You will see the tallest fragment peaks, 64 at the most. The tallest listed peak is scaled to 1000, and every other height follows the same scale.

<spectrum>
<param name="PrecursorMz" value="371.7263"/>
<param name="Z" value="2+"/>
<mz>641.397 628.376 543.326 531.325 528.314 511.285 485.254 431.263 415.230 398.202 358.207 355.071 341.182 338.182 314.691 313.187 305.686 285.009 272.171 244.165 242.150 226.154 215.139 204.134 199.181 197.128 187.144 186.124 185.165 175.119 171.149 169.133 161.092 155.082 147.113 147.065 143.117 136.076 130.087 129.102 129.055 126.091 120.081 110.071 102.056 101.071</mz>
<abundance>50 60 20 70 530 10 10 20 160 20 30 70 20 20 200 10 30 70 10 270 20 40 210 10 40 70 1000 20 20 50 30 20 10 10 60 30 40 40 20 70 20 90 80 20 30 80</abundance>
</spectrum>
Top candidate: TLLGNPK
Reliability: 0.99
Mods: none | Chemical formula: C33H59N9O10 | Monoisotopic mass: 741.4385 Da | Precursor error: -0.6 ppm | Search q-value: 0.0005 | Source protein: Potassium voltage-gated channel subfamily A member 1 (Kcna1, P16388) | Precursor neutral mass: 741.438 Da | Stretches of unproven order: none
Peak assignments: 187.144 = a2; 528.314 = y5; 244.165 = y2; 215.139 = b2; 415.230 = y4; 129.102 = y1-H2O; 197.128 = b2-H2O; 147.113 = y1; 641.397 = y6; 226.154 = y2-H2O; 358.207 = y3; 130.087 = y1-NH3; 341.182 = y3-NH3; 398.202 = y4-NH3; 511.285 = y5-NH3

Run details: The sample was taken from Mus musculus. Recorded for this sample: material: brain. Proteins were cut into peptides with trypsin. MS used: Q Exactive.